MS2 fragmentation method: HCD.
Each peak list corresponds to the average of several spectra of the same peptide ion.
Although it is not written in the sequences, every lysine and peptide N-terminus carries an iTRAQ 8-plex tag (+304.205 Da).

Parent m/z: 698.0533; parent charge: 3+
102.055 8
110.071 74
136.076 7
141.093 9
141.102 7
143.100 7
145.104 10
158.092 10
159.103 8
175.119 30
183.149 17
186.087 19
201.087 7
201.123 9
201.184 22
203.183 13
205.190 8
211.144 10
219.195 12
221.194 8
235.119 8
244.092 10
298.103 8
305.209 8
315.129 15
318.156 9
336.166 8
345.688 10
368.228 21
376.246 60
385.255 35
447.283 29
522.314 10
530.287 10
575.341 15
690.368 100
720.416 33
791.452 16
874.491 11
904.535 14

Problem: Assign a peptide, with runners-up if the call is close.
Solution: AAQDIANAELAPTHPIR [99%]

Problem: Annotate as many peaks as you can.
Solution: 690.368 is b4, 110.071 is imm(H), 376.246 is b1, 385.255 is y3, 720.416 is y6, 175.119 is y1, 447.283 is b2, 368.228 is y3-NH3, 186.087 is int AN, 183.149 is int PI-CO, 791.452 is y7, 575.341 is b3, 315.129 is int AQD, 904.535 is y8, 874.491 is b6, 158.092 is y1-NH3, 211.144 is int PI, 522.314 is y4, 244.092 is int QD, 318.156 is int PTH-H2O, 305.209 is whole tag, 235.119 is int HP, 336.166 is int PTH, 102.055 is imm(E), 201.087 is int AE